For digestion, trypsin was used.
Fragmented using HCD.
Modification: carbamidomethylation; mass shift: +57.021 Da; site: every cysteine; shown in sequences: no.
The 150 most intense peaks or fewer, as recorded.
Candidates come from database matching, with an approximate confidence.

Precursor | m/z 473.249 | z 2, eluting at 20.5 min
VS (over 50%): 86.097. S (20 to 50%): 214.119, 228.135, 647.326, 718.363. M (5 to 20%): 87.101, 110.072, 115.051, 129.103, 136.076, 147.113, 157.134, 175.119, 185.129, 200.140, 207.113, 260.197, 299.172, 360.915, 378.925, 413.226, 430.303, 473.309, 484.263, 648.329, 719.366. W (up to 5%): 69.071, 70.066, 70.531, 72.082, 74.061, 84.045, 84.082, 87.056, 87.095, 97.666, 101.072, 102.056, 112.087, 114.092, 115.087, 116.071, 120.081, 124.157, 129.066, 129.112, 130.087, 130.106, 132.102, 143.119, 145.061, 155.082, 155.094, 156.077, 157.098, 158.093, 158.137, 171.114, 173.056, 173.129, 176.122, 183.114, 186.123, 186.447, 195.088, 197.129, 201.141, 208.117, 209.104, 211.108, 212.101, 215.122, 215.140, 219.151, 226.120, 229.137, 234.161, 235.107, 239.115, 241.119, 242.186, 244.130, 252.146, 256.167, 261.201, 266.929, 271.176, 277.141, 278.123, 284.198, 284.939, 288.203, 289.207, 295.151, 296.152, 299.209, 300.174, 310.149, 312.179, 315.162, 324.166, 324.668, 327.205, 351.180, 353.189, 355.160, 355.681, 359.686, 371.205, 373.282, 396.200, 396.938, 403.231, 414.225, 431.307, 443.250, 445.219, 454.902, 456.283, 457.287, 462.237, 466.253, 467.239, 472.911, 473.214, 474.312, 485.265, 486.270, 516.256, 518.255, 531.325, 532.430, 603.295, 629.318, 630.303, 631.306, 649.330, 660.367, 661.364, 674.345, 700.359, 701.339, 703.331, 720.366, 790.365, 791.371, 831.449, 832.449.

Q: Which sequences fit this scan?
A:
1) (carb)-AIAYATHR (secure)

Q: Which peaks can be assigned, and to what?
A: y1 175.119, y2 312.179, y3 413.226, y4 484.263, y5 647.326, y5++ 324.166, y6 718.363, y6++ 359.686, y7 831.449, b1 115.051, b2 228.135, b3 299.172, b4 462.237, y1-NH3 158.093, y2-NH3 295.151, y3-NH3 396.200, y4-H2O 466.253, y4-NH3 467.239, y5-H2O 629.318, y5-NH3 630.303, y5-H2O++ 315.162, y6-H2O 700.359, y6-NH3 701.339, a1 87.056, a2 200.140, a3 271.176, IA-CO internal 157.134, IA internal 185.129, AY-CO internal 207.113, AY internal 235.107, TH internal 239.115, ATH internal 310.149, YATH internal 473.214, imm(T) 74.061, imm(L/I) 86.097, imm(H) 110.072, imm(R-NH3) 112.087, imm(R) 129.112, imm(Y) 136.076, imm(L/I) iso1 87.101, IA-CO internal iso1 158.137, y1 iso1 176.122, a2 iso1 201.141, AY-CO internal iso1 208.117, b2 iso1 229.137, y2-NH3 iso1 296.152, b3 iso1 300.174, y5++ iso1 324.668, y4 iso1 485.265, y4 iso2 486.270, y5-NH3 iso1 631.306, y5 iso1 648.329, y5 iso2 649.330, y6 iso1 719.366, y6 iso2 720.366, y7 iso1 832.449